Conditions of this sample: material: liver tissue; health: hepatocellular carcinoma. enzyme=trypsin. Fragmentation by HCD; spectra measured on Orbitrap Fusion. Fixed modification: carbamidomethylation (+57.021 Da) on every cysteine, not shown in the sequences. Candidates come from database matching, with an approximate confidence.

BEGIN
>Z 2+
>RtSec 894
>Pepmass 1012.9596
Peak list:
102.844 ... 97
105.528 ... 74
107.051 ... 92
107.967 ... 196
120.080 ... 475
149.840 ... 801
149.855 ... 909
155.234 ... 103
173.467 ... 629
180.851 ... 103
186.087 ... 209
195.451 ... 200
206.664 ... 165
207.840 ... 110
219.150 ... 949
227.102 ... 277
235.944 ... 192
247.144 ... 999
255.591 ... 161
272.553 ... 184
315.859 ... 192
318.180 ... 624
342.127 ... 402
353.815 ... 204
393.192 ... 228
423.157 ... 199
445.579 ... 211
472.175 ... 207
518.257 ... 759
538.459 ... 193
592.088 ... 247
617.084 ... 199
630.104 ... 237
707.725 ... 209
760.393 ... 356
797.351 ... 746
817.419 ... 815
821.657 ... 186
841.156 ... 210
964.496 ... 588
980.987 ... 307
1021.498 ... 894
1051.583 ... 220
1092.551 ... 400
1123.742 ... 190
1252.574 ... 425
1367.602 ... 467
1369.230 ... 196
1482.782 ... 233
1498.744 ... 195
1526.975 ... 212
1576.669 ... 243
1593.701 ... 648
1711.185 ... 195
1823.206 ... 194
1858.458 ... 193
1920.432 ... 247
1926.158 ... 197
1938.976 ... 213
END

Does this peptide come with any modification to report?
Yes. Modification list: a diglycine remnant of ubiquitin on K13.

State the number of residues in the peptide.
The peptide is 18 residues long.

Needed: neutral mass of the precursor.
2023.905 Da, found by subtracting 1.00728 from the m/z and multiplying the difference by 2.

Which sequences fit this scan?
VFANPEDCAGFGK[+114.0429]GENAK
Estimated probability: 99%

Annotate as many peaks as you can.
y5 (518.257); y6 (760.393); y7 (817.419); y8 (964.496); y9 (1021.498); y10 (1092.551); y11 (1252.574); y12 (1367.602); y14 (1593.701); y14++ (797.351); b2 (247.144); b3 (318.180); y14-NH3 (1576.669); a2 (219.150); int(AN) (186.087); int(PE) (227.102); int(PED) (342.127); Imm-F (120.080)

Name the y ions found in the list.
y5, y6, y7, y8, y9, y10, y11, y12 and y14.